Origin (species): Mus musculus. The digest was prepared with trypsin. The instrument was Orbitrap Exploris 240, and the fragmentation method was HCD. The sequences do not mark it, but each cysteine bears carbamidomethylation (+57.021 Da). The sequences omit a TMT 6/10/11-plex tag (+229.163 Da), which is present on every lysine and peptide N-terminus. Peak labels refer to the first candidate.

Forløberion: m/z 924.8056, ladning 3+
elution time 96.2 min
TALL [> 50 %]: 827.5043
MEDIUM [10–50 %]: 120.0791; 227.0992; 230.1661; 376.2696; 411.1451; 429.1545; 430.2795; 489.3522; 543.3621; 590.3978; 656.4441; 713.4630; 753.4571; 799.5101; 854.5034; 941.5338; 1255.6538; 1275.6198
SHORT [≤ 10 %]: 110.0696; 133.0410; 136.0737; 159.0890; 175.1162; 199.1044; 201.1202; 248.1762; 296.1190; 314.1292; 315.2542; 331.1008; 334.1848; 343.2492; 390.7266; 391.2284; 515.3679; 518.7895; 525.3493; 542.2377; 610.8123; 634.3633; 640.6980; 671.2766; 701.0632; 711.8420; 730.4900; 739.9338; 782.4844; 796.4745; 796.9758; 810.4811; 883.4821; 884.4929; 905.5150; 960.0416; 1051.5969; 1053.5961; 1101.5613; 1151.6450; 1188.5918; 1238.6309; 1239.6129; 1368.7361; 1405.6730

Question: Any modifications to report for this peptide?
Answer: Negative.

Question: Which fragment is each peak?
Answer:
- 376.2696: y1 +K
- 489.3522: y2 +L
- 590.3978: y3 +T
- 753.4571: y4 +Y
- 854.5034: y5 +T
- 941.5338: y6 +S
- 1101.5613: y7 +C
- 1188.5918: y8 +S
- 1275.6198: y9 +S
- 343.2492: b1 +I
- 430.2795: b2 +S
- 543.3621: b3 +I
- 656.4441: b4 +L
- 713.4630: b5 +G
- 827.5043: b6 +N
- 1053.5961: b8 +PE
- 1255.6538: b10 +SD
- 1368.7361: b11 +L
- 525.3493: b3-H2O
- 810.4811: b6-NH3
- 1238.6309: b10-NH3
- 315.2542: a1
- 515.3679: a3
- 799.5101: a6
- 199.1044: internal-PE-CO
- 201.1202: internal-SI
- 227.0992: internal-PE
- 296.1190: internal-PES-H2O
- 314.1292: internal-PES
- 429.1545: internal-PESD
- 542.2377: internal-PESDL
- 671.2766: internal-PESDLE
- 133.0410: immonium C(cam)
- 136.0737: immonium Y
- 230.1661: intact tag

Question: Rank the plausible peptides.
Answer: ISILGNPESDLESSCSTYTLK
Certainty: 99%
Other candidates: n/a

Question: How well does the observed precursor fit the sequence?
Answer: Since the calculated m/z is 924.8174, the error works out to -12.8 ppm.

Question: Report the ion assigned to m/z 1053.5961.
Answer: m/z 1053.5961 is b8: the first 8 residues (ISILGNPE), charge 1+.

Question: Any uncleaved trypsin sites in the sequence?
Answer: Count: 0.

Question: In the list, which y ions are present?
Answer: y1, y2, y3, y4, y5, y6, y7, y8 and y9.